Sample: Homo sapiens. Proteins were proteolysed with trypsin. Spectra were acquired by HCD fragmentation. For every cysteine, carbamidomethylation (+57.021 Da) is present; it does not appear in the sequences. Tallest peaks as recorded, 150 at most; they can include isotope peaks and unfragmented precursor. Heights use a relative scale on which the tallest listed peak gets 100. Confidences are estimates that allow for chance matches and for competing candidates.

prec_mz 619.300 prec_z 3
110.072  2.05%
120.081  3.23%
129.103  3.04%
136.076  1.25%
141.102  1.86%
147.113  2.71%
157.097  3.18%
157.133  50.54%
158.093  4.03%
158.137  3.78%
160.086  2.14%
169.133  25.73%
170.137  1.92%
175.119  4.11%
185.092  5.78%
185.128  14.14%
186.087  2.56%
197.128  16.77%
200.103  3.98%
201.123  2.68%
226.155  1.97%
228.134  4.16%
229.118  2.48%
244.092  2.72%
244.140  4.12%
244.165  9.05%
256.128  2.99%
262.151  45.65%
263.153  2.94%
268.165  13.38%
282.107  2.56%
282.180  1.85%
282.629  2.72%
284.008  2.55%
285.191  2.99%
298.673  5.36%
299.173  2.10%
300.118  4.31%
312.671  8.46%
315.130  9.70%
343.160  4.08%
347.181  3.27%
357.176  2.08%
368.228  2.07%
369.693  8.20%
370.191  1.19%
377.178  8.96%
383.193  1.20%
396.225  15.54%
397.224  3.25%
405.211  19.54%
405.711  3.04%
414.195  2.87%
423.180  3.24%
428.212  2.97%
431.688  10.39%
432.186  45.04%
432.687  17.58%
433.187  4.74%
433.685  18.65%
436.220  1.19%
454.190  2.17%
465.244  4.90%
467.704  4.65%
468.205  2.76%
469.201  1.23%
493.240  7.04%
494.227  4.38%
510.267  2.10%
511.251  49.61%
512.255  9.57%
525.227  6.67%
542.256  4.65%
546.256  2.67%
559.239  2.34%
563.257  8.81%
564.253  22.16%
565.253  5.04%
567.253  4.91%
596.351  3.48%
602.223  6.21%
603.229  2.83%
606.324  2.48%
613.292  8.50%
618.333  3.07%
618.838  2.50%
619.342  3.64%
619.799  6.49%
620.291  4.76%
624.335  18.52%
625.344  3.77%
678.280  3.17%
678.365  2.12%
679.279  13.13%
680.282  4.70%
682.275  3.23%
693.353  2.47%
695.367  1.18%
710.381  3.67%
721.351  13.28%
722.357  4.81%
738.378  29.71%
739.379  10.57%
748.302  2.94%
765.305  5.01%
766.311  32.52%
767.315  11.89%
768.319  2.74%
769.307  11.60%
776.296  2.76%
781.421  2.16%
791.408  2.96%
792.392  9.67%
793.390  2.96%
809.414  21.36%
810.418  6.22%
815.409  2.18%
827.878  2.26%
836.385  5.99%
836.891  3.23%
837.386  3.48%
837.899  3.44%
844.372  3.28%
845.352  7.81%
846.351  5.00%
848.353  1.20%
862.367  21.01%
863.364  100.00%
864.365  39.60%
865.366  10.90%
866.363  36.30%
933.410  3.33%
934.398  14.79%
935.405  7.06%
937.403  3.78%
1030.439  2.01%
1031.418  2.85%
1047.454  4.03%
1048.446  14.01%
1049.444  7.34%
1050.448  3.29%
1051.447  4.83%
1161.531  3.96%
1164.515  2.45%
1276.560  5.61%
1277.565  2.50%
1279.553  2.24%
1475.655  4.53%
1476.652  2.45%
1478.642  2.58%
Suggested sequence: AIPVAQDLN[Deamidated]APSDWDSR
Chance of being right: 0.95
Alternatives: AIPVAQ[Deamidated]DLNAPSDWDSR 0.05
Modified residues: deamidation on N9
Calculated monoisotopic mass: 1854.8748 Da
Species: Homo sapiens
Residues whose order the peaks leave open: A1-I2, A5-Q6
Peak annotations under the best match: 157.133 [a2]; 158.093 [y1-NH3]; 158.137 [a2 isotope]; 175.119 [y1]; 185.128 [b2]; 244.140 [y2-H2O]; 256.128 [APS internal]; 262.151 [y2]; 263.153 [y2 isotope]; 268.165 [PVA internal]; 282.107 [PSD-H2O internal]; 282.180 [b3]; 299.173 [VAQ internal]; 300.118 [PSD internal]; 315.130 [AQD internal]; 357.176 [QDL internal]; 377.178 [y3]; 396.225 [PVAQ internal]; 397.224 [PVAQ internal isotope]; 423.180 [y7-NH3++]; 428.212 [AQDL internal]; 431.688 [y7++]; 511.251 [PVAQD internal]; 512.255 [PVAQD internal isotope]; 563.257 [y4]; 613.292 [precursor-H2O+++]; 624.335 [PVAQDL internal]; 625.344 [PVAQDL internal isotope]; 678.280 [y5]; 695.367 [b7]; 748.302 [y6-NH3]; 765.305 [y6]; 827.878 [y15-NH3++]; 836.385 [y15++]; 836.891 [y15++ isotope]; 837.386 [y15++ 2nd isotope]; 844.372 [y7-H2O]; 845.352 [y7-NH3]; 846.351 [y7-NH3 isotope]; 862.367 [y7]; 933.410 [y8]; 1030.439 [y9-H2O]; 1031.418 [y9-NH3]; 1048.446 [y9]; 1049.444 [y9 isotope]; 1050.448 [y9 2nd isotope]; 1161.531 [y10]; 1276.560 [y11]; 1277.565 [y11 isotope]; 1475.655 [y13]; 1476.652 [y13 isotope]